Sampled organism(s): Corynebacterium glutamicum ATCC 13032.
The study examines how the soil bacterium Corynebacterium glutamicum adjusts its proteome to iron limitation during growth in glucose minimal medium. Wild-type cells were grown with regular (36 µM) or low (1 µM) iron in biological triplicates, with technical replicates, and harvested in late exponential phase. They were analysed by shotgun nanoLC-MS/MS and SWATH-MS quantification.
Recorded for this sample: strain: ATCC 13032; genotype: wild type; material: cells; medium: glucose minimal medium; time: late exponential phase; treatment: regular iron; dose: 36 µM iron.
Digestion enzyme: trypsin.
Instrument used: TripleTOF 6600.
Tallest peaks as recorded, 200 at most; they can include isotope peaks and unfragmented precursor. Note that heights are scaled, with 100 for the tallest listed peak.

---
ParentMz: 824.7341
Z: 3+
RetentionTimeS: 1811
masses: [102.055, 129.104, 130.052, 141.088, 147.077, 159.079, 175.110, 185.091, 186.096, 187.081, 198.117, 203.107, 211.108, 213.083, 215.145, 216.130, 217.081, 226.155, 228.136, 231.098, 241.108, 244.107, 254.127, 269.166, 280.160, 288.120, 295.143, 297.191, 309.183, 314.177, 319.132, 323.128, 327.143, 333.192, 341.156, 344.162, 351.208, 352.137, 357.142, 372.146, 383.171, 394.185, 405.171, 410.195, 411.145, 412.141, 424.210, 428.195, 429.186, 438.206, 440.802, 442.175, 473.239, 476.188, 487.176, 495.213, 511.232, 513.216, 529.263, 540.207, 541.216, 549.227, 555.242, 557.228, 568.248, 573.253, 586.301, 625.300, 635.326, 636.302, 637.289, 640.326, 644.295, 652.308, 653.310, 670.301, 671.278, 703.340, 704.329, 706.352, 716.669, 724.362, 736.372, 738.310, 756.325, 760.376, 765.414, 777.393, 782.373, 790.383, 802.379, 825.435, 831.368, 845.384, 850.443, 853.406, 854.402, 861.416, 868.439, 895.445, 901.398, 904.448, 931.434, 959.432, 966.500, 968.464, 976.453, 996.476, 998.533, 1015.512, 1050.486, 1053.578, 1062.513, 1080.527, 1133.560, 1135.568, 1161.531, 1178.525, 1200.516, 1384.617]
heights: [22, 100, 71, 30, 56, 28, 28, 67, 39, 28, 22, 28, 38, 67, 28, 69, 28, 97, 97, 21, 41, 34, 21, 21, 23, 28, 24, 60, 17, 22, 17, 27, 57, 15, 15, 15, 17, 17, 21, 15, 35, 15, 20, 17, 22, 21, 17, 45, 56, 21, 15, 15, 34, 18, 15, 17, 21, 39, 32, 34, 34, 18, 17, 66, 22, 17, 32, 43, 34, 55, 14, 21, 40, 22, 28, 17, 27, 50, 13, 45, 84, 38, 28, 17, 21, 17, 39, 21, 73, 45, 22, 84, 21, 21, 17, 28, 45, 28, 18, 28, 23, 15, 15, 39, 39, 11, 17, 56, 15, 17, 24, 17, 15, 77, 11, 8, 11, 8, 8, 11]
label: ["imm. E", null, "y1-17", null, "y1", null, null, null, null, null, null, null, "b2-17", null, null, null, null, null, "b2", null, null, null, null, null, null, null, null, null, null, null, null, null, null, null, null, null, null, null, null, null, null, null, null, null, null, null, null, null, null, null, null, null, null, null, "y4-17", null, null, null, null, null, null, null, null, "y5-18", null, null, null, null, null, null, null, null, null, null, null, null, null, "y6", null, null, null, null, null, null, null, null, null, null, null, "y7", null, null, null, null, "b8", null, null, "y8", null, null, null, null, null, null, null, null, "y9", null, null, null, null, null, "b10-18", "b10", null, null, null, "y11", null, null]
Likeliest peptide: INAPKPDNTELTTTDASKANNEQ
Probability: 90%
Theoretical neutral mass: 2471.1776 Da
Precursor mass error: +1.2 ppm
Bond coverage: 9 of 22
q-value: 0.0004
From protein: non-specific protein-tyrosine kinase (Cgl0344, Q8NTG3)
Protein positions: 456-478